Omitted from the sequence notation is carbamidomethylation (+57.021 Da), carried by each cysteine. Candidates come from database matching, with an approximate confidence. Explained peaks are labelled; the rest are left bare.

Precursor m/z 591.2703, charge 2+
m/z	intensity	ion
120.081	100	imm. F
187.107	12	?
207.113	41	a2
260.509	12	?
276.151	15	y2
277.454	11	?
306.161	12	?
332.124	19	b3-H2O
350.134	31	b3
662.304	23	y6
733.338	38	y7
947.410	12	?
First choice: FSDVAGAEEEK
Match probability: 90%
Formula: C50H76N12O21 | Matched intensity: 82% | Bond coverage: 4 of 10 | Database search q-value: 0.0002 | Order taken from the database: F1-D3, G6-E9, E10-K11

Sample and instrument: This one is from Streptococcus pneumoniae TIGR4. Sample details: strain: TIGR4; material: purified 70S ribosome; extract: in-gel trypsin digest, three gel slices. Protein digestion was performed with trypsin. Instrument | Q Exactive HF.